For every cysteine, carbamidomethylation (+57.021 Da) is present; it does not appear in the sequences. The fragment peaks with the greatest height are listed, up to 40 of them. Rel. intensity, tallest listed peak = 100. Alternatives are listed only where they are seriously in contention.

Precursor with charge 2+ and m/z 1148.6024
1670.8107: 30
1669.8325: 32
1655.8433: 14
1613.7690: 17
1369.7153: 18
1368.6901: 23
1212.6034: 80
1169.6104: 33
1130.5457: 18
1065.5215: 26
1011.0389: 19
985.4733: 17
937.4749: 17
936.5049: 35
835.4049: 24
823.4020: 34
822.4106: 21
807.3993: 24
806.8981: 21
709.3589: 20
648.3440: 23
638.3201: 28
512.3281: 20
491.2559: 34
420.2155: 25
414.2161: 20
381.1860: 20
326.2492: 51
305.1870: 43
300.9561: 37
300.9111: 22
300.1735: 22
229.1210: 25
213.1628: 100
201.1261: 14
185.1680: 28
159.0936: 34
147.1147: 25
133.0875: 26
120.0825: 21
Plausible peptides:
#1 LVIWNGPM[Oxidation]GVFELNAFADGTK at M+1 (very likely)
Formula: C106H159N25O30S
Calculated mass: 2294.1405 Da
Explained intensity: 69%
Cleavages seen: 16 of 20
Measured neutral mass: 2295.190 Da (M+1 peak)
Residues the ladder does not order: L1-V2, P7-M8, G9-V10, G19-T20
Fragment ions:
m/z 120.0825: immonium F
m/z 147.1147: y1
m/z 159.0936: immonium W
m/z 185.1680: a2
m/z 213.1628: b2
m/z 300.1735: int IW
m/z 305.1870: y3
m/z 326.2492: b3
m/z 414.2161: int IWN
m/z 420.2155: y4
m/z 491.2559: y5
m/z 512.3281: b4
m/z 638.3201: y6
m/z 709.3589: y7
m/z 806.8981: y15++
m/z 807.3993: y15++ isotope
m/z 823.4020: y8
m/z 835.4049: y16++
m/z 936.5049: y9
m/z 985.4733: y18++
m/z 1065.5215: y10
m/z 1212.6034: y11
m/z 1368.6901: y13
m/z 1669.8325: y16

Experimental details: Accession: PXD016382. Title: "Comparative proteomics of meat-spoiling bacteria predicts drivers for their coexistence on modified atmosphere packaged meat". Sample conditions: material: bacterial cells; medium: meat simulation medium; time: exponential growth phase. The sample was digested using trypsin. Tandem mass spectra were obtained on Q Exactive HF-X by means of HCD fragmentation.